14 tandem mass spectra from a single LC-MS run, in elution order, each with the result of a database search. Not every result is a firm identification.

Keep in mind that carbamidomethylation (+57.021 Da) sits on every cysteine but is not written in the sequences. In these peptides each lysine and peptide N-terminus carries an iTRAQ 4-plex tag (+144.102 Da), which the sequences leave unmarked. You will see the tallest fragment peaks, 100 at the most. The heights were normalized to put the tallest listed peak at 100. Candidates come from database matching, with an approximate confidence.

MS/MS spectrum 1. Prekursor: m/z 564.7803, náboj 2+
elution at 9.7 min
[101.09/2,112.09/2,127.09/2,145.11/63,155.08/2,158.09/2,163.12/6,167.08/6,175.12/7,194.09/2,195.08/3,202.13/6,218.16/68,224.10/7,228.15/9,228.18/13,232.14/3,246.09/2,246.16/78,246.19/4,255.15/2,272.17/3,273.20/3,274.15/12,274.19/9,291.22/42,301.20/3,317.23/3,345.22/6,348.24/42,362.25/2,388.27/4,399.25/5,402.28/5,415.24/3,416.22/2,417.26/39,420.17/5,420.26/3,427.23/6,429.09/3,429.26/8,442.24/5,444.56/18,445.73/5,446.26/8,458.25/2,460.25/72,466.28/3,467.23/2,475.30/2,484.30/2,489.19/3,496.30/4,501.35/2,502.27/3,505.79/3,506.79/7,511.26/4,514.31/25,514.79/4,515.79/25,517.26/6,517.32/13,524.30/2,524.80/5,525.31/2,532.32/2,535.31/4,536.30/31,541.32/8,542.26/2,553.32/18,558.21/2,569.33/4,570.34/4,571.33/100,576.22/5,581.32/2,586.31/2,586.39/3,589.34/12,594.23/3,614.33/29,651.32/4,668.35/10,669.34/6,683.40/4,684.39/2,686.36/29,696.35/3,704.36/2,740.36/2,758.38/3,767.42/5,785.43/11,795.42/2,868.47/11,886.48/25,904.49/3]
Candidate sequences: {"TVDGPS[Phospho]GK": 0.99}
Modifications: phosphorylation on S6
Formula: C39[13C]6H78N11[15N]2O18P
Precursor mass error: -0.6 ppm
Source protein: Glyceraldehyde-3-phosphate dehydrogenase (GAPDH, P04406)
Order taken from the database: G4-P5
Fragment ions: internal GP-CO at 127.09, cleaved tag at 145.11, internal GP at 155.08, a1 at 218.16, b1 at 246.16, y1-H2O at 273.20, y1-NH3 at 274.19, y1 at 291.22, a2 at 317.23, b2 at 345.22, y2 at 348.24, y3-H3PO4 at 417.26, b3-H2O at 442.24, b3 at 460.25, y4-H3PO4 at 514.31, p-H3PO4²⁺ at 515.79, y5-H3PO4 at 571.33, b5 at 614.33, y6-H3PO4 at 686.36, y7-H3PO4 at 785.43

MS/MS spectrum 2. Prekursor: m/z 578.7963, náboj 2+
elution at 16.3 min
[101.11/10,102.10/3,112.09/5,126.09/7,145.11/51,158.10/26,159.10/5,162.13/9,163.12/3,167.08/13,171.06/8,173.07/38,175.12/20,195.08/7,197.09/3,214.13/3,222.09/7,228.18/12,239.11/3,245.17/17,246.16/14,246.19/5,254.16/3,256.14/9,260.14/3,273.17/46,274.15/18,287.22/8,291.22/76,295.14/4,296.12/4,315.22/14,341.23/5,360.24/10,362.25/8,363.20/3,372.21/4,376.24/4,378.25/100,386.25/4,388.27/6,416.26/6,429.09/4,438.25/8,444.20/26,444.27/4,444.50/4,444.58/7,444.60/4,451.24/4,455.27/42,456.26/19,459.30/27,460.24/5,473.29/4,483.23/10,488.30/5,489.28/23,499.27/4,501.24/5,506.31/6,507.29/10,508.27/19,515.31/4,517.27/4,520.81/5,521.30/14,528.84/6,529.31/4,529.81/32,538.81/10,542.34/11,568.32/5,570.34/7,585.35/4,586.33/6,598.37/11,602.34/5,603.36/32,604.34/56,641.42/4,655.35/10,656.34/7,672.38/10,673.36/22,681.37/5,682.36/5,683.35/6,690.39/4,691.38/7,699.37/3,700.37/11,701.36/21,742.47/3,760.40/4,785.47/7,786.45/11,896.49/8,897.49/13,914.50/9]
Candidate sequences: {"AGVT[Phospho]PESK": 0.99}
Modifications: phosphorylation on T4
Formula: C41[13C]6H82N11[15N]2O18P
Precursor mass error: +0.0 ppm
Source protein: Zinc finger protein 469 (ZNF469, Q96JG9)
Order taken from the database: A1-G2, V3-T4
Fragment ions: a2 at 245.17, b2 at 273.17, y1 at 291.22, y2-H2O at 360.24, y2 at 378.25, b4-H3PO4 at 455.27, y3-H2O at 489.28, y3 at 507.29, p-H3PO4²⁺ at 529.81, y4-H2O at 586.33, y4 at 604.34, b6-H3PO4 at 681.37, y6-H3PO4 at 786.45

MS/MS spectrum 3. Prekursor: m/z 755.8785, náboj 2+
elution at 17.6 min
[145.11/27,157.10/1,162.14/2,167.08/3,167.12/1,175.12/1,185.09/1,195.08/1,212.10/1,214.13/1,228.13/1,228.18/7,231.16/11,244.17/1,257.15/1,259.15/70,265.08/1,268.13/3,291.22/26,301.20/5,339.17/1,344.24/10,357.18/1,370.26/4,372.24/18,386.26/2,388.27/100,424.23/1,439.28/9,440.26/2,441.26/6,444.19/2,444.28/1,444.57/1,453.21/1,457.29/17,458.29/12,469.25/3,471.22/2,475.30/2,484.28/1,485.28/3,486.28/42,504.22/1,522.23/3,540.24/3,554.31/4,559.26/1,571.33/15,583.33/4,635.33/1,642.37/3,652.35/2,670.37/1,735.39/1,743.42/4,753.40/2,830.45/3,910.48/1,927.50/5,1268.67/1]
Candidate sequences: {"NINPSTANS[Phospho]PK": 0.98}
Modifications: phosphorylation on S9
Formula: C55[13C]6H104N17[15N]2O23P
Precursor mass error: -0.5 ppm
Source protein: Transcriptional coactivator YAP1 (YAP1, P46937)
Order taken from the database: T6-S9
Fragment ions: cleaved tag at 145.11, internal PS-CO at 157.10, internal PS-H2O at 167.08, internal PS at 185.09, internal NP at 212.10, internal IN at 228.13, a1 at 231.16, b1 at 259.15, y1 at 291.22, a2 at 344.24, internal PSTA at 357.18, y2-H2O at 370.26, b2 at 372.24, y2 at 388.27, y3-H3PO4 at 457.29, a3 at 458.29, b3-NH3 at 469.25, internal PSTAN at 471.22, b3 at 486.28, y4-H3PO4 at 571.33, b4 at 583.33, y5-H3PO4 at 642.37, b5-H2O at 652.35, b5 at 670.37, y6-H3PO4 at 743.42, b6-H2O at 753.40, y7-H3PO4 at 830.45, y8-H3PO4 at 927.50

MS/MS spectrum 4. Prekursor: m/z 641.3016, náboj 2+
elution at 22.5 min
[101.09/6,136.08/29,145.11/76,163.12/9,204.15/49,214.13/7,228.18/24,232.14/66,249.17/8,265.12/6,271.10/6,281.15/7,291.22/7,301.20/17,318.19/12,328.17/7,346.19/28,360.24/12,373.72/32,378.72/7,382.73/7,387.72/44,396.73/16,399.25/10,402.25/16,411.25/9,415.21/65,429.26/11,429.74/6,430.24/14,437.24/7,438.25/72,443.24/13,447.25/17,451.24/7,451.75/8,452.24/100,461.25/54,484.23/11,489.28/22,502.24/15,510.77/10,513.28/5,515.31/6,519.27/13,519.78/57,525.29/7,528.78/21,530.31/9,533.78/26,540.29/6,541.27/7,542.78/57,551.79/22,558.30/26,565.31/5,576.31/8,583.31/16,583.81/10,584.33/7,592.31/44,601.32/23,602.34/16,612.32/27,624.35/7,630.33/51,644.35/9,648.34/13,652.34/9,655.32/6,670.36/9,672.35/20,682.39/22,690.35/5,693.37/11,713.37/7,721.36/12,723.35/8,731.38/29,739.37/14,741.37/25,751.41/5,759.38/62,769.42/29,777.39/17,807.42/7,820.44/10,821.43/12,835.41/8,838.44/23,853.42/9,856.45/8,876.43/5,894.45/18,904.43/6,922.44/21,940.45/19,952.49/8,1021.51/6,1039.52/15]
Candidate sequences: {"SNS[Phospho]SKEYV": 0.65, "SNSS[Phospho]KEYV": 0.35}
Source protein: Claudin-7 (CLDN7, O95471)
Fragment ions (top candidate): imm. Y at 136.08, cleaved tag at 145.11, a1 at 204.15, b1 at 232.14, y2 at 281.15, a2 at 318.19, b2-H2O at 328.17, b2 at 346.19, b5-H3PO4²⁺ at 387.72, b3-H3PO4 at 415.21, b6-H3PO4²⁺ at 452.24, internal SKE at 489.28, b4-H3PO4 at 502.24, b7-H3PO4²⁺ at 533.78, internal KEY at 565.31, p-H3PO4²⁺ at 592.31, internal SKEY at 652.34, y4 at 682.39, y5-H2O at 751.41, y5 at 769.42, y6-H3PO4 at 838.44, y7-H3PO4 at 952.49

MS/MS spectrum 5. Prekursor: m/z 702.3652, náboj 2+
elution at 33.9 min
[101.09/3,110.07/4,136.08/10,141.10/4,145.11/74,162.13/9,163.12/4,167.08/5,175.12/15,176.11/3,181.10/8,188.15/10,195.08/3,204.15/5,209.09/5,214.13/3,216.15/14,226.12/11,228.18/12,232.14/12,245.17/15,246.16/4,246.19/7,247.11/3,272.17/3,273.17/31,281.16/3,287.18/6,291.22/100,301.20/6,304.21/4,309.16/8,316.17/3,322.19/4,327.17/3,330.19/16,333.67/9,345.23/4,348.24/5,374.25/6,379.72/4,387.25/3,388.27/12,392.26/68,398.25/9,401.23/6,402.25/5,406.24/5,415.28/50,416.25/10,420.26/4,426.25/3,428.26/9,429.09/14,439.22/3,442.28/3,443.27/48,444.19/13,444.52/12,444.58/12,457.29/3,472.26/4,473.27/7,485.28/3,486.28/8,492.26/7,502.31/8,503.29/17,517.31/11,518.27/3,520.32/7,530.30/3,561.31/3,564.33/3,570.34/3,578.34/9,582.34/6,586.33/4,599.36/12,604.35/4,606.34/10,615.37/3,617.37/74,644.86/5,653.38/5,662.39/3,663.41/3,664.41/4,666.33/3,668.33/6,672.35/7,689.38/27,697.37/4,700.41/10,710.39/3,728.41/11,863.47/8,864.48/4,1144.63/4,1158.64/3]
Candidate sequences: {"QGLYT[Phospho]PQTK": 0.99}
Modifications: phosphorylation on T5
Formula: C54[13C]6H99N14[15N]2O20P
Precursor mass error: +4.1 ppm
Source protein: Kinetochore protein NDC80 homolog (NDC80, O14777)
Order taken from the database: none
Fragment ions: imm. Y at 136.08, cleaved tag at 145.11, internal PQ at 226.12, a1 at 245.17, b1 at 273.17, y1 at 291.22, internal PQT-H2O at 309.16, internal PQT at 327.17, b2 at 330.19, y2-H2O at 374.25, y2 at 392.26, a3 at 415.28, b3-NH3 at 426.25, b3 at 443.27, y3-H2O at 502.31, y3-NH3 at 503.29, y3 at 520.32, a4 at 578.34, y4-H2O at 599.36, b4 at 606.34, y4 at 617.37, p-H3PO4²⁺ at 653.38, b5-H3PO4 at 689.38, y5-H3PO4 at 700.41, y6-H3PO4 at 863.47

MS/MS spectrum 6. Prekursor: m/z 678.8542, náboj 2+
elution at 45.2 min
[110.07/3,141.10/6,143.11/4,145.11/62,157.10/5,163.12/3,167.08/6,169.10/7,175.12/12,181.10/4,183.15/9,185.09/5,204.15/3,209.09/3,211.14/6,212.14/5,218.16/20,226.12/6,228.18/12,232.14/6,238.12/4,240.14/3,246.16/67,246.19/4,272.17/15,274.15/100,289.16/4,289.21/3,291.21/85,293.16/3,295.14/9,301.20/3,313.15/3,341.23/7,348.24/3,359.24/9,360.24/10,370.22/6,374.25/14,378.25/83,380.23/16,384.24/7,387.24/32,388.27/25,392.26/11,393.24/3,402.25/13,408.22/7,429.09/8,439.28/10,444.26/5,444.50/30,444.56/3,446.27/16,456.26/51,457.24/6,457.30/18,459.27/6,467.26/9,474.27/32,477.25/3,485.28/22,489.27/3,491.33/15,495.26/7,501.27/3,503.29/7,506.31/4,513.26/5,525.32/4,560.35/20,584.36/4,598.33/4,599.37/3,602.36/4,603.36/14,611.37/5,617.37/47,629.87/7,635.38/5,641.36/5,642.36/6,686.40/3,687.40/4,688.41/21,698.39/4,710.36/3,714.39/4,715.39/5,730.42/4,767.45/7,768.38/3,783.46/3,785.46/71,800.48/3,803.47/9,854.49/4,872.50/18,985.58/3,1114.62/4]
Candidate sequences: {"ELSPAGS[Phospho]ISK": 0.99}
Modifications: phosphorylation on S7
Formula: C50[13C]6H98N13[15N]2O21P
Precursor mass error: -0.2 ppm
Source protein: Poly(A)-specific ribonuclease PARN (PARN, O95453)
Order taken from the database: P4-A5, G6-S7
Fragment ions: internal PA-CO at 141.10, cleaved tag at 145.11, internal SP-CO at 157.10, internal SP-H2O at 167.08, internal PA at 169.10, internal SP at 185.09, internal PAG at 226.12, a1 at 246.16, b1 at 274.15, y1 at 291.21, internal SPAG at 313.15, a2 at 359.24, y2-H2O at 360.24, y2 at 378.25, b2 at 387.24, a3 at 446.27, b3-H2O at 456.26, b3 at 474.27, y3 at 491.33, y4-H3PO4 at 560.35, y5-H3PO4 at 617.37, p-H3PO4²⁺ at 629.87, b5 at 642.36, y6-H3PO4 at 688.41, y6-H2O at 768.38, y7-H3PO4 at 785.46, y8-H3PO4 at 872.50, y9-H3PO4 at 985.58

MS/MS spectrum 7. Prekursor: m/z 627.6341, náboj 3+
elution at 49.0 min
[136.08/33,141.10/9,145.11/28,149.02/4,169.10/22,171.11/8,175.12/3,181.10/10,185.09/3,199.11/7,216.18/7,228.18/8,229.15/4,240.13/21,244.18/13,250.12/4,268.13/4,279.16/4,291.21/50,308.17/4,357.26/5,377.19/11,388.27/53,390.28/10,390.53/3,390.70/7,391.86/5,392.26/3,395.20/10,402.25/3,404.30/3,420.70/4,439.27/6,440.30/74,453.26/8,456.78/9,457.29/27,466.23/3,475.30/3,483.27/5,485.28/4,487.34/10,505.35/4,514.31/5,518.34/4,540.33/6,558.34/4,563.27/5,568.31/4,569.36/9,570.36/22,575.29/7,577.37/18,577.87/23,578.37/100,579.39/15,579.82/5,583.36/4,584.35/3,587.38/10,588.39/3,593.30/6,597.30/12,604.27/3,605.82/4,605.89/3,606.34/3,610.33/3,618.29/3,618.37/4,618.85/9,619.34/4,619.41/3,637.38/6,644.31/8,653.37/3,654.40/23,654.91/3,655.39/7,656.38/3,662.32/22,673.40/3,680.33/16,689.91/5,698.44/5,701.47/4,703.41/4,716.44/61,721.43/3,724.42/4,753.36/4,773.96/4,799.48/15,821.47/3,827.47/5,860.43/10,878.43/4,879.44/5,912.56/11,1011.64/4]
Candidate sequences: {"YSPTSPTYSPTS[Phospho]PK": 0.85, "YSPTSPTYS[Phospho]PTSPK": 0.05, "YSPTSPTYSPT[Phospho]SPK": 0.05}
Modifications: phosphorylation on S12
Formula: C76[13C]6H126N17[15N]2O29P
Precursor mass error: -2.3 ppm
Source protein: DNA-directed RNA polymerase II subunit RPB1 (POLR2A, P24928)
Order taken from the database: P3-T4, P6-T7, P10-S12
Fragment ions (top candidate): imm. Y at 136.08, cleaved tag at 145.11, y3-H3PO4²⁺ at 229.15, y1 at 291.21, b1 at 308.17, y5²⁺ at 377.19, y2 at 388.27, b2 at 395.20, y6²⁺ at 420.70, y3-H3PO4 at 457.29, y4-H3PO4 at 558.34, b4-H2O at 575.29, b4 at 593.30, y5-H3PO4 at 655.39, b5-H2O at 662.32, b5 at 680.33, y5 at 753.36, b7-H2O at 860.43, b7 at 878.43, b7 M+1 at 879.44

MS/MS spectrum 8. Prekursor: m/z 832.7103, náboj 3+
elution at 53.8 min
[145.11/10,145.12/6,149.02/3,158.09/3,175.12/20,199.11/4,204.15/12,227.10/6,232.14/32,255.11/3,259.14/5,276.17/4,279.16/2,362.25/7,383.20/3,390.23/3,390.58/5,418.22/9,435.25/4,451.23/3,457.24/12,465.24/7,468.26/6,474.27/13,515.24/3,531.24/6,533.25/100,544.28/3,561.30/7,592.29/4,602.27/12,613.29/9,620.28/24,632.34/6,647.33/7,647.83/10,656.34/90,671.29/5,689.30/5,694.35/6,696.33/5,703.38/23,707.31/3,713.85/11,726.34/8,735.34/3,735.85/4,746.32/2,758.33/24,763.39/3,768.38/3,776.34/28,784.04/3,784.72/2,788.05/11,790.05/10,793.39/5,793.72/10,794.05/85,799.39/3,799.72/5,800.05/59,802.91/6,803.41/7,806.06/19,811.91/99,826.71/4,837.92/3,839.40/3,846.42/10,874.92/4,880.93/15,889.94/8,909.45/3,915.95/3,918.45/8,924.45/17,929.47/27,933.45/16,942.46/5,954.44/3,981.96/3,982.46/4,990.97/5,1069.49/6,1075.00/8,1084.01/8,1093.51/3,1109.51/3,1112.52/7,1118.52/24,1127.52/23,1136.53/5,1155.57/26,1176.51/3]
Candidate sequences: {"SWDSSS[Phospho]PVDRPEPEAASPTTR": 0.99}
Modifications: phosphorylation on S6
Formula: C99[13C]3H159N29[15N]O41P
Precursor mass error: +0.1 ppm
Source protein: Zinc finger C3HC-type protein 1 (ZC3HC1, Q86WB0)
Order taken from the database: P11-E12, P13-E14, P18-T19
Fragment ions: y1-NH3 at 158.09, y1 at 175.12, internal PT at 199.11, a1 at 204.15, internal PE at 227.10, b1 at 232.14, y2-NH3 at 259.14, y2 at 276.17, internal RPE at 383.20, a2 at 390.23, b2 at 418.22, y4-NH3 at 457.24, y9²⁺ at 465.24, internal PVDR at 468.26, y4 at 474.27, b3-H2O at 515.24, b3 at 533.25, y5-NH3 at 544.28, y5 at 561.30, a4 at 592.29, b4-H2O at 602.27, b4 at 620.28, y6 at 632.34, y12-H2O²⁺ at 647.33, y12-NH3²⁺ at 647.83, y12²⁺ at 656.34, b10²⁺ at 671.29, b5-H2O at 689.30, internal PVDRPE at 694.35, y7 at 703.38, b5 at 707.31, y13²⁺ at 713.85, b12-H3PO4²⁺ at 735.34, b12-H3PO4²⁺ M+1 at 735.85, y14²⁺ at 763.39, b6-H3PO4 at 776.34, p-H3PO4³⁺ at 800.05, y15-H2O²⁺ at 802.91, y15-H2O²⁺ M+1 at 803.41, y15²⁺ at 811.91, p-H2O³⁺ at 826.71, y16-H3PO4²⁺ at 846.42, y17-H3PO4²⁺ at 889.94, y9 at 929.47, y18-H3PO4²⁺ at 933.45, y19-H3PO4²⁺ at 990.97, y20-H3PO4²⁺ at 1084.01, b20-H3PO4²⁺ at 1112.52, y11 at 1155.57

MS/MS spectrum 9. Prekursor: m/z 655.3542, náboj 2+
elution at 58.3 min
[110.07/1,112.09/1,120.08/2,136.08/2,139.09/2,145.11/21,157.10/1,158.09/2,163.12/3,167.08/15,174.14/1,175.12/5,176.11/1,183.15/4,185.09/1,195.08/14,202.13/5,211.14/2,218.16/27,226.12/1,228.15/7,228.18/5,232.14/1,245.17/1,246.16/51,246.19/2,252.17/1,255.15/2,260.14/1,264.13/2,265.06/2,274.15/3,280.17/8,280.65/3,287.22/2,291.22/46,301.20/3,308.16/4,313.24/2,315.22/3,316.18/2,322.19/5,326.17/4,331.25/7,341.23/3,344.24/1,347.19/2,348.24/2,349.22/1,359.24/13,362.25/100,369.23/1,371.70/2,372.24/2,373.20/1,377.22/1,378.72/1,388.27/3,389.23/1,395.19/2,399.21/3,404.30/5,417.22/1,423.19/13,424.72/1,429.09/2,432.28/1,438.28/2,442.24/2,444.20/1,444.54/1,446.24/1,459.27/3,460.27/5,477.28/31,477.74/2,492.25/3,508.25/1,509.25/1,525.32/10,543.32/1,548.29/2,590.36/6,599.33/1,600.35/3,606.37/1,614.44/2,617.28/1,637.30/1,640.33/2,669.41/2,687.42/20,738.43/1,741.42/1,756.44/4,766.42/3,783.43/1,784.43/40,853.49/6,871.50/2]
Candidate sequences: {"TLPS[Phospho]PIDAK": 0.99}
Modifications: phosphorylation on S4
Formula: C50[13C]6H97N12[15N]2O19P
Precursor mass error: +0.3 ppm
Source protein: DNA-binding protein RFX7 (RFX7, Q2KHR2)
Order taken from the database: P3-S4
Fragment ions: cleaved tag at 145.11, internal LP-CO at 183.15, internal LP at 211.14, a1 at 218.16, b1 at 246.16, internal PS[Phospho] at 265.06, y1 at 291.22, internal PID at 326.17, a2 at 331.25, b2-H2O at 341.23, y2-H2O at 344.24, b2 at 359.24, y2 at 362.25, y6-H3PO4²⁺ at 378.72, b3-H2O at 438.28, y3-H2O at 459.27, y3 at 477.28, b4-H3PO4 at 525.32, y4 at 590.36, p-H3PO4²⁺ at 606.37, y5-H2O at 669.41, y5 at 687.42, y6-H3PO4 at 756.44, y7-H3PO4 at 853.49

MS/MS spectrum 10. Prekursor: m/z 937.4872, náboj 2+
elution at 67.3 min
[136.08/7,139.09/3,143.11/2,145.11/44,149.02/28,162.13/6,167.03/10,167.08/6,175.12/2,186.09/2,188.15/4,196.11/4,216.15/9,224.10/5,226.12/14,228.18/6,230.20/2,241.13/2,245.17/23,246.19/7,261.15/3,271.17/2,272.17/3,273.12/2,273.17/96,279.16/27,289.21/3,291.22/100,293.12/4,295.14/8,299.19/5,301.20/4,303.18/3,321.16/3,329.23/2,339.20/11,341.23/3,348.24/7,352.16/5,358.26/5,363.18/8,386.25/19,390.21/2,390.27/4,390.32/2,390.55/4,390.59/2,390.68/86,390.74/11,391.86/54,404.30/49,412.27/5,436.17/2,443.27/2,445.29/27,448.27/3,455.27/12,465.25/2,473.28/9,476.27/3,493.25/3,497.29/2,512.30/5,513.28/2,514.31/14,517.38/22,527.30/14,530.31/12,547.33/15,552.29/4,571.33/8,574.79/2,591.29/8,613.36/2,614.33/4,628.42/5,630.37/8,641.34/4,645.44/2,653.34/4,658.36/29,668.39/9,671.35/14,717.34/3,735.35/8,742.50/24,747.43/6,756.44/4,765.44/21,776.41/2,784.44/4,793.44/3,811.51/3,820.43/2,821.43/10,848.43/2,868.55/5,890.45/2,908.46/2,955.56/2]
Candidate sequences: {"QISGQYSGS[Phospho]PQLLK": 0.98}
Modifications: phosphorylation on S9
Formula: C74[13C]6H133N20[15N]2O27P
Precursor mass error: +0.4 ppm
Source protein: Dedicator of cytokinesis protein 7 (DOCK7, Q96N67)
Order taken from the database: G8-S9
Fragment ions: imm. Y at 136.08, cleaved tag at 145.11, internal GQ at 186.09, internal PQ at 226.12, a1 at 245.17, internal SGQ at 273.12, b1 at 273.17, y1 at 291.22, internal PQL at 339.20, a2 at 358.26, b2 at 386.25, y2 at 404.30, a3 at 445.29, b3-H2O at 455.27, b3 at 473.28, b4-H2O at 512.30, b4-NH3 at 513.28, y3 at 517.38, b4 at 530.31, y4-NH3 at 628.42, a5 at 630.37, b5-NH3 at 641.34, y4 at 645.44, b5 at 658.36, y5 at 742.50, a6 at 793.44, y6-H3PO4 at 811.51, b6 at 821.43, b7-H2O at 890.45, b7 at 908.46, y8-H3PO4 at 955.56

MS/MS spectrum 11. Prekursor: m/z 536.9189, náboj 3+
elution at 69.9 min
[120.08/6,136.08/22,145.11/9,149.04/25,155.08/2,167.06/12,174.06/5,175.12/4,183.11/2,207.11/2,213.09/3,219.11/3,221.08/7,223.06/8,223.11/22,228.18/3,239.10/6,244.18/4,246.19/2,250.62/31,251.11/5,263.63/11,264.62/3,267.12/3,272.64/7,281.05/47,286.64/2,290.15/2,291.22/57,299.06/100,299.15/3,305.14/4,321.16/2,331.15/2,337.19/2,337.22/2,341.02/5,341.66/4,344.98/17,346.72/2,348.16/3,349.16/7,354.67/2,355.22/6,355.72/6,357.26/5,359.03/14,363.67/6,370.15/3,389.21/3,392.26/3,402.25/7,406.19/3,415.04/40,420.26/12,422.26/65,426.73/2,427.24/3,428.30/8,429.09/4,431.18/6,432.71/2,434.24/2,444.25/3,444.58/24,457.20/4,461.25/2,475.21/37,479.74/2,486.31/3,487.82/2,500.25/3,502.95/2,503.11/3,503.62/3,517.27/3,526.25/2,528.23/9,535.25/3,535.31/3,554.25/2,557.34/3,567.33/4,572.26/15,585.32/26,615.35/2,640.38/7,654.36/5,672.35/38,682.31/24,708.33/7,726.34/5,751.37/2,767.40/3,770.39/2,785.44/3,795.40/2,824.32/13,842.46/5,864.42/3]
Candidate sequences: {"CTS[Phospho]PPGLSYMK": 0.99}
Modifications: phosphorylation on S3
Formula: C61[13C]6H110N15[15N]2O22PS2
Precursor mass error: +1.0 ppm
Source protein: Protein Shroom2 (SHROOM2, Q13796)
Order taken from the database: S3-P5
Fragment ions: imm. Y at 136.08, cleaved tag at 145.11, y1 at 291.22, b1 at 305.14, b2 at 406.19, y2 at 422.26, y7-H2O²⁺ at 461.25, b3-H3PO4 at 475.21, b4-H3PO4 at 572.26, y3 at 585.32, y4 at 672.35, b6-H3PO4 at 726.34, y5 at 785.44, b6 at 824.32, y6 at 842.46

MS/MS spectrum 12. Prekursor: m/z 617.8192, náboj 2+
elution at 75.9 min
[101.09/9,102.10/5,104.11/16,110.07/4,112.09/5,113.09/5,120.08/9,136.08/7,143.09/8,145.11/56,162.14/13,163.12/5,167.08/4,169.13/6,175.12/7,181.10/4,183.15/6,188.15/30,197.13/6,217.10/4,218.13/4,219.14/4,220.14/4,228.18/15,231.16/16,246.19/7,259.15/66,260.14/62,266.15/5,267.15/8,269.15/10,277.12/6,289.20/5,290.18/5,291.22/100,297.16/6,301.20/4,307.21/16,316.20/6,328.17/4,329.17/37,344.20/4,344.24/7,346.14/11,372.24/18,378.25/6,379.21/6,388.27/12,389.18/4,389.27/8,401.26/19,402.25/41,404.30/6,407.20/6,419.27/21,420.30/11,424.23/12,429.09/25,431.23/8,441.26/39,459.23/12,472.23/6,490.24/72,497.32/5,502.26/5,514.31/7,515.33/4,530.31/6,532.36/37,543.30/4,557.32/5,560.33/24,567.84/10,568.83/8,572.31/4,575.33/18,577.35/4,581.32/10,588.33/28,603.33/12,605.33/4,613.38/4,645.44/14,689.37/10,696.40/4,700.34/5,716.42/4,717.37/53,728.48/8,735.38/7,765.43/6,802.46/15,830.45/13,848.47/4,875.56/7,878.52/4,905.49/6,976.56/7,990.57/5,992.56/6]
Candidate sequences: {"NLYES[Phospho]IK": 0.98}
Modifications: phosphorylation on S5
Formula: C47[13C]6H88N11[15N]2O18P
Precursor mass error: -0.9 ppm
Order taken from the database: E4-S5
Fragment ions: imm. Y at 136.08, cleaved tag at 145.11, a1 at 231.16, b1 at 259.15, y1 at 291.22, a2 at 344.24, b2 at 372.24, y2 at 404.30, p-H3PO4²⁺ at 568.83, y4 at 700.34, y5-H3PO4 at 765.43

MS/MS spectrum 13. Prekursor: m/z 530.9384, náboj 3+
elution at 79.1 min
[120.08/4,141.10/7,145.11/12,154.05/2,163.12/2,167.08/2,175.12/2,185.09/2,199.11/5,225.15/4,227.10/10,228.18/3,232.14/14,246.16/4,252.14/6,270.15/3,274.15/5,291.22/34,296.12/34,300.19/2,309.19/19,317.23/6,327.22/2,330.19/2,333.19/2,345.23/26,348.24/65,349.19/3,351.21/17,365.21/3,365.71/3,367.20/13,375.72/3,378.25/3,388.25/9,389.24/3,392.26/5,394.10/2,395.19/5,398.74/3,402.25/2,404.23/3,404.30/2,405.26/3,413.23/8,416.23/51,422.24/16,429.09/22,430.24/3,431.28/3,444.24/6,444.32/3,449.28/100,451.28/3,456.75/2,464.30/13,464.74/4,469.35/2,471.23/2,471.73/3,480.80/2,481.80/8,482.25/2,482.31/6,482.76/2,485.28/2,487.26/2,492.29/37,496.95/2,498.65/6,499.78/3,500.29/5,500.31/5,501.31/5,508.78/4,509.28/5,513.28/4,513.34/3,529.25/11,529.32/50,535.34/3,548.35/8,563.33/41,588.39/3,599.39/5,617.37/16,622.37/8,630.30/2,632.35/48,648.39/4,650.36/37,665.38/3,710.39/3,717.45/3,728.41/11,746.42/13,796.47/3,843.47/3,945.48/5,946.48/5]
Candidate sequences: {"SIFASPES[Phospho]VTGK": 0.99}
Modifications: phosphorylation on S8
Formula: C62[13C]6H112N15[15N]2O24P
Precursor mass error: -0.8 ppm
Source protein: Survival of motor neuron-related-splicing factor 30 (SMNDC1, O75940)
Order taken from the database: P6-S8
Fragment ions: imm. F at 120.08, cleaved tag at 145.11, internal SP-H2O at 167.08, internal SP at 185.09, internal PE-CO at 199.11, y3²⁺ at 225.15, internal PE at 227.10, b1 at 232.14, y1 at 291.22, y5-H3PO4²⁺ at 309.19, a2 at 317.23, b2-H2O at 327.22, b2 at 345.23, y2 at 348.24, internal PES[Phospho] at 394.10, y7-H3PO4²⁺ at 422.24, y3-H2O at 431.28, y3 at 449.28, a3 at 464.30, y7²⁺ at 471.23, y7²⁺ M+1 at 471.73, b3 at 492.29, a4 at 535.34, y4 at 548.35, b4 at 563.33, y5-H3PO4 at 617.37, a5 at 622.37, b5-H2O at 632.35, b5 at 650.36, y6-H3PO4 at 746.42, y7-H3PO4 at 843.47, b8-H3PO4 at 945.48, b8-H3PO4 M+1 at 946.48

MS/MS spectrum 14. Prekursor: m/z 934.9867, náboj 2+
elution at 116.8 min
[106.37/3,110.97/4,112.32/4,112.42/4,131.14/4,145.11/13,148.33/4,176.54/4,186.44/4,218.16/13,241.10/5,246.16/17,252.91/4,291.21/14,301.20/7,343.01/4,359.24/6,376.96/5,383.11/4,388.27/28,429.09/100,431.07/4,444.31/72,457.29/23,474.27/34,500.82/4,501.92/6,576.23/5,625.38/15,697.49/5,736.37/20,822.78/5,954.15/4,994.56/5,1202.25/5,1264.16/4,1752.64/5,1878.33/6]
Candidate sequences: {"TLDFDPLLSPAS[Phospho]PK": 0.98}
Modifications: phosphorylation on S12
Formula: C77[13C]6H134N17[15N]2O27P
Precursor mass error: +0.7 ppm
Source protein: Akirin-2 (AKIRIN2, Q53H80)
Order taken from the database: F4-D5, P6-S12
Fragment ions: a1 at 218.16, b1 at 246.16, y1 at 291.21, b2 at 359.24, y2 at 388.27, y3-H3PO4 at 457.29, b3 at 474.27, y5-H3PO4 at 625.38, b5 at 736.37

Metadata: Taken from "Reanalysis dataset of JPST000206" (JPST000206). Derived from Homo sapiens. Quantitative phosphoproteomics comparing a metastatic clone of the colorectal cancer cell line HCT116 with its non-metastatic parent clone. IMAC phosphopeptide enrichment, iTRAQ labelling (metastatic 116/117, parent 114/115), SCX fractionation, reversed-phase LC-MS/MS on LTQ Orbitrap Velos with HCD or CID fragmentation. Conditions of this sample: strain: HCT116; material: cells; extract: IMAC phosphopeptide enrichment; itraq mix: metastatic clone (116, 117) and non-metastatic parent clone (114, 115). Proteolytic enzyme: trypsin. Spectra from LTQ Orbitrap Velos.